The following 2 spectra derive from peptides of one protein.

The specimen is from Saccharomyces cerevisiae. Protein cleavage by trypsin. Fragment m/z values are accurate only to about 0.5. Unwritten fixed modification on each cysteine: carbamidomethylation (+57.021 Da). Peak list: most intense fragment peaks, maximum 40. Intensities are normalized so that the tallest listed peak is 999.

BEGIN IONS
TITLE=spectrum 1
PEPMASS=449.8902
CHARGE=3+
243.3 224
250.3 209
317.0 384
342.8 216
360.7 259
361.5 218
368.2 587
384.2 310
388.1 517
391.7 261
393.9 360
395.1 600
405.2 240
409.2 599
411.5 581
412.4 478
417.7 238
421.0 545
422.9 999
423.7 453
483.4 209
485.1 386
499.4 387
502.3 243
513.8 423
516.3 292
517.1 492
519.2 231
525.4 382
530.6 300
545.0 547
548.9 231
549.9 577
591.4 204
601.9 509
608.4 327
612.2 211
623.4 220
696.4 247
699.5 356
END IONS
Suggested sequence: NHLHM(+15.99)SSHQLK
Certainty: 99%
Peak identities:
  545.0 b9²⁺
  525.4 y4
  699.5 y6
  502.3 b4
  548.9 y9²⁺
  243.3 y2-NH3

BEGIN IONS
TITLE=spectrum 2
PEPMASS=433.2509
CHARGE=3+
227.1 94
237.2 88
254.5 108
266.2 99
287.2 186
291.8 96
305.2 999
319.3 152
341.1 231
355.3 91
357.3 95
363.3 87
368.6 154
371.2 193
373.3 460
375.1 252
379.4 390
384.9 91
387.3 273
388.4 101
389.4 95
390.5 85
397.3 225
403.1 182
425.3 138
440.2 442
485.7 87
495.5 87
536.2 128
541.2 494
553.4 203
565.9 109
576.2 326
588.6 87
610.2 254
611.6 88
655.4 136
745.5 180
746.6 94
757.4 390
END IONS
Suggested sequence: RPSVIGFLSGHK
Certainty: 99%
Peak identities:
  541.2 y5
  373.3 y7²⁺
  440.2 b4
  379.4 b7²⁺
  757.4 b7
  576.2 b11²⁺
  610.2 b6
  341.1 y3 or b3
  553.4 b5
  536.2 b5-NH3

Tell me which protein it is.
Protein ECM21 (ECM21, P38167).

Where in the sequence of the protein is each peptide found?
NHLHMSSHQLK (536-546), RPSVIGFLSGHK (773-784).

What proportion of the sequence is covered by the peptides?
In residues: 23 of 1117, or 2%.